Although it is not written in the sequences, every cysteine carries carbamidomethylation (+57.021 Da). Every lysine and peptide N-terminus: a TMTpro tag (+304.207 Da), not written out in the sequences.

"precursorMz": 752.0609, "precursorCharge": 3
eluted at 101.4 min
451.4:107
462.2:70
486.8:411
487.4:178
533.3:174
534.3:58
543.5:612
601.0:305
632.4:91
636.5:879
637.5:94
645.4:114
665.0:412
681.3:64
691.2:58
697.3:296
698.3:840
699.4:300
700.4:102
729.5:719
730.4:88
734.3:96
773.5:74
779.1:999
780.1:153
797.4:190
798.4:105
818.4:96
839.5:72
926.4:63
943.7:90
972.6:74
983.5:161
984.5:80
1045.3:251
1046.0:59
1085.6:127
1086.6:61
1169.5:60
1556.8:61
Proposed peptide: NIIQQAIDAGEVPSYNAF (99%)
Chemical formula: C95[13C]7H157N23[15N]2O32 | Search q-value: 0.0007 | Protein: DnaJ homolog subfamily C member 9 (DNAJC9, Q8WXX5) | Measured neutral mass: 2253.161 Da
Peaks accounted for:
- b5++, 451.4
- b6++, 486.8
- b7++, 543.5
- b9++, 636.5
- b3+, 645.4
- b10++, 665.0
- y6-NH3+, 681.3
- y6+, 698.3
- y6+ isotope, 699.4
- b11++, 729.5
- b4+, 773.5
- b12++, 779.1
- y7+, 797.4
- y7+ isotope, 798.4
- b13-H2O++, 818.4
- y8+, 926.4
- b15-H2O++, 943.7
- b6+, 972.6
- y9+, 983.5
- y9+ isotope, 984.5
- b17++, 1045.3
- b7+, 1085.6
- b7+ isotope, 1086.6
- y11+, 1169.5
- b12+, 1556.8

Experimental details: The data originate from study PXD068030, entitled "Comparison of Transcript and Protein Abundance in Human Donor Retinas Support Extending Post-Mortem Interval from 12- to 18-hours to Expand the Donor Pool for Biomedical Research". Organism: Homo sapiens. Sample details: material: retina (macular punch inferior to fovea); mixed in multiplex: post-mortem interval 12 h and 18 h, 7 donors; fraction: high pH fraction 26% acetonitrile. The protease used was trypsin. Fragmentation was carried out by CID, with Orbitrap Eclipse as the instrument. The fragment scans are low resolution (about ±0.5 m/z).